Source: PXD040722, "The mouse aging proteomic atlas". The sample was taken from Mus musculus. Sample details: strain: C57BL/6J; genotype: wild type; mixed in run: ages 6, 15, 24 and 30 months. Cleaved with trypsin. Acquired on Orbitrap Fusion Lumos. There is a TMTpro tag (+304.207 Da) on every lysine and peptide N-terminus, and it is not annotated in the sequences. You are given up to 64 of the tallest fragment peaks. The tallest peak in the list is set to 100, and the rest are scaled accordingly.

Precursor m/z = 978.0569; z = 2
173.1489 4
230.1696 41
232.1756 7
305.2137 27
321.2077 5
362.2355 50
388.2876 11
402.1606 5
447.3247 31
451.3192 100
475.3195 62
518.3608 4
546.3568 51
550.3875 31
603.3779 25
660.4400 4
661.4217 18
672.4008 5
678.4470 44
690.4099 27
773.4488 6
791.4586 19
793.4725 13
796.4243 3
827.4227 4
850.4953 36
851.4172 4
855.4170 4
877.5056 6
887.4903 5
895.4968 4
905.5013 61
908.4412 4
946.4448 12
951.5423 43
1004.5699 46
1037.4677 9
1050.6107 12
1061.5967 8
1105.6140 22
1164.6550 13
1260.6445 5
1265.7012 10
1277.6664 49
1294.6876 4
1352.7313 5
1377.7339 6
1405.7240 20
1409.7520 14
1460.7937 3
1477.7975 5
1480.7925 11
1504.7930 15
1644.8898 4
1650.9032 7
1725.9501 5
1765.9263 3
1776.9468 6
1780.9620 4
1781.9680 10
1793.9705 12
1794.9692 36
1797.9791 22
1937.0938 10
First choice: GIAGSTNVTGDQVK
Conf.: 99%
Mods: only the fixed ones
Elemental formula: C71[13C]14H145N19[15N]4O28
Mass error: +0.6 ppm
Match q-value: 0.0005
Source protein: Fructose-1,6-bisphosphatase 1 (Fbp1, Q9QXD6)
Organism: Mus musculus
Assignments: y1 +K (451.3192), y2 +V (550.3875), y3 +Q (678.4470), y4 +D (793.4725), y5 +G (850.4953), y6 +T (951.5423), y7 +V (1050.6107), y8 +N (1164.6550), y9 +T (1265.7012), y10 +S (1352.7313), y11 +G (1409.7520), y12 +A (1480.7925), b1 +G (362.2355), b2 +I (475.3195), b3 +A (546.3568), b4 +G (603.3779), b5 +S (690.4099), b6 +T (791.4586), b7 +N (905.5013), b8 +V (1004.5699), b9 +T (1105.6140), b11 +GD (1277.6664), b12 +Q (1405.7240), b13 +V (1504.7930), y3-H2O (660.4400), y3-NH3 (661.4217), b5-H2O (672.4008), b6-H2O (773.4488), b7-H2O (887.4903), b11-NH3 (1260.6445), a2 (447.3247), a3 (518.3608), a7 (877.5056), a12 (1377.7339), TGDQ internal (402.1606), intact tag (305.2137)